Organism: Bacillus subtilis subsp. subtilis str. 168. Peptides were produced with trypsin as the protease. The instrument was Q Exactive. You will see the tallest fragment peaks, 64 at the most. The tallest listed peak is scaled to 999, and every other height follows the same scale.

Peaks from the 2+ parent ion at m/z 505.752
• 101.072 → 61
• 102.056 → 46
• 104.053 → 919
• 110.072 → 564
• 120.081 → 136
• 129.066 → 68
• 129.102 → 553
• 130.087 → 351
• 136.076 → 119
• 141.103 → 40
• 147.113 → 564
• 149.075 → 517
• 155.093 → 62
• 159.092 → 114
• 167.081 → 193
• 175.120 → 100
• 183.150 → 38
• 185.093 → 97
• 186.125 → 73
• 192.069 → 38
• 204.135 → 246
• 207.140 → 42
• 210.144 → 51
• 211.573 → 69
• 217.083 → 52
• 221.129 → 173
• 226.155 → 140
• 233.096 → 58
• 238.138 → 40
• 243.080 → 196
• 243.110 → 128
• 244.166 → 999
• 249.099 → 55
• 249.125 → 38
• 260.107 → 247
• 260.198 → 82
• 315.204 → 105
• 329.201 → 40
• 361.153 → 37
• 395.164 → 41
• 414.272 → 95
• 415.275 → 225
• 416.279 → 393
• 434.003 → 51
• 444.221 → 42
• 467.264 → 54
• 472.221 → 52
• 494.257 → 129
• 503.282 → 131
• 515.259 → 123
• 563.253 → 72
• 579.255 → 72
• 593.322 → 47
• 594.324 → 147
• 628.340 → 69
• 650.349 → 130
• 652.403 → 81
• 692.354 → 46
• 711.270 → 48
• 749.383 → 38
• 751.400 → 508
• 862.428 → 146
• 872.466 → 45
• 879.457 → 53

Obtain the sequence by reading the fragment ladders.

The neutral mass is 1009.489 Da for the 2+ precursor at m/z 505.752.

y series read C-terminus first; origin at water plus a proton (19.018):
y1 147.113: +128.095 = K
y2 244.166: +97.053 = P
y3 315.204: +71.038 = A
y5 503.282: +188.078 = a gap that may be G + M, or S + T (this step gives no order)
y6 650.349: +147.067 = F
y7 751.400: +101.051 = T
y8 879.457: +128.057 = Q
From the final y ion to the full peptide (MH+): 131.04 = M

b ions: N-terminus first, starting mass one proton (1.007):
b2 260.107: +259.100 = a gap that may be C + R, or M + Q (this step gives no order)
b3 361.153: +101.046 = T

Result: MQTF<gap 188.078>APK, incomplete where a mass is shown.

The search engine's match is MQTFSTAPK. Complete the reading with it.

- ST: calculated 188.080, observed 188.078
Peptide mass: 1009.490 Da (calculated).

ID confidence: very strong
Peak assignments: {"y2": 244.17, "imm(M)": 104.05, "y1": 147.11, "y1-H2O": 129.10, "y7": 751.40, "y1-NH3": 130.09, "b2": 260.11, "b2-NH3": 243.08, "internal-TF-CO": 221.13, "y8-NH3": 862.43, "y2-H2O": 226.16, "imm(F)": 120.08, "y5": 503.28, "y6": 650.35, "y3": 315.20, "imm(Q)": 101.07, "y8": 879.46, "internal-TF": 249.13, "b3": 361.15}